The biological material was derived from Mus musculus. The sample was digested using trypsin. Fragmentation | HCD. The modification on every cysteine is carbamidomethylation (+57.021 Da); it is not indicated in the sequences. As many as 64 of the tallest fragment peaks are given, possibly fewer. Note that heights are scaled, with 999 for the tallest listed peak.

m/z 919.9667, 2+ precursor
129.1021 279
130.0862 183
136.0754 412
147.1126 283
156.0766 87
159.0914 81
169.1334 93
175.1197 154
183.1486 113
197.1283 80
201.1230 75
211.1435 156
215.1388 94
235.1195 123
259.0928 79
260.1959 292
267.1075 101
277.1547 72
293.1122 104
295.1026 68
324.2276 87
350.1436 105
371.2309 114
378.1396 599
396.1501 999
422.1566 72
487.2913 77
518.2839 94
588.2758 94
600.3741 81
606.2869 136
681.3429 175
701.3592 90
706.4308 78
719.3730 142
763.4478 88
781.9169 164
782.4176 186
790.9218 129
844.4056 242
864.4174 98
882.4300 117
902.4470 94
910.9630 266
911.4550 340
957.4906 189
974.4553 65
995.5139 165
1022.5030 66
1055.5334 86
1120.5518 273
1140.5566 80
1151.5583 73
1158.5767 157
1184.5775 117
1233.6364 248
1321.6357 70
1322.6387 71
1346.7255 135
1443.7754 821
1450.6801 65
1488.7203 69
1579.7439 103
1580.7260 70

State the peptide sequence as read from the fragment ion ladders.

Precursor neutral mass is 1837.919 Da (m/z 919.9667, charge state 2+).

Start at 19.018 (water plus a proton) and follow the y series from the C-terminus:
y1 147.1126: +128.0948 = K
y2 260.1959: +113.0833 = L/I
y4 518.2839: +258.0880 = a gap consistent with E + E
y5 681.3429: +163.0590 = Y
y6 844.4056: +163.0627 = Y
y7 957.4906: +113.0850 = L/I
y8 1120.5518: +163.0612 = Y
y9 1233.6364: +113.0846 = L/I
y10 1346.7255: +113.0891 = L/I
y11 1443.7754: +97.0499 = P
The gap from the last y ion to the whole peptide (MH+) is 395.15, which corresponds to a gap, not read here

Take a proton (1.007) as the start and read the b series from the N-terminus:
b2 259.0928: +258.0855 = a gap consistent with E + E
b3 396.1501: +137.0573 = H
b5 606.2869: +210.1368 = maybe L/I + P; order not shown
b6 719.3730: +113.0861 = L/I
b7 882.4300: +163.0570 = Y
b8 995.5139: +113.0839 = L/I
b9 1158.5767: +163.0628 = Y
b10 1321.6357: +163.0590 = Y
b11 1450.6801: +129.0444 = E
Whole peptide (MH+, less water) minus the last b ion: 370.24 = a gap, not read here

Joining the ladders at b 1450.6801 and y 260.1959: 129.06 = E

The steps fix <258.0855>HPLLYLYYEELK, where a mass stands for residues that they leave open. L stands for leucine or isoleucine, which have the same mass.

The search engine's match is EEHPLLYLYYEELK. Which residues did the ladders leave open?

258.0855 = EE (calculated 258.085)
Peptide mass: 1837.914 Da (calculated).

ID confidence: 99%
Ion assignments: 147.1126: y1; 260.1959: y2; 518.2839: y4; 681.3429: y5; 844.4056: y6; 957.4906: y7; 1120.5518: y8; 1233.6364: y9; 1346.7255: y10; 1443.7754: y11; 790.9218: y12++; 259.0928: b2; 396.1501: b3; 606.2869: b5; 719.3730: b6; 882.4300: b7; 995.5139: b8; 1158.5767: b9; 1321.6357: b10; 1450.6801: b11; 1579.7439: b12; 129.1021: y1-H2O; 130.0862: y1-NH3; 371.2309: y3-H2O; 781.9169: y12-H2O++; 782.4176: y12-NH3++; 378.1396: b3-H2O; 588.2758: b5-H2O; 701.3592: b6-H2O; 864.4174: b7-H2O; 1140.5566: b9-H2O; 910.9630: precursor-H2O++; 911.4550: precursor-NH3++; 183.1486: int(PL-CO); 211.1435: int(PL); 235.1195: int(HP); 267.1075: int(EH); 277.1547: int(LY); 293.1122: int(YE); 324.2276: int(PLL); 422.1566: int(YEE); 487.2913: int(PLLY); 600.3741: int(PLLYL); 136.0754: Y immonium; 1322.6387: b10 isotope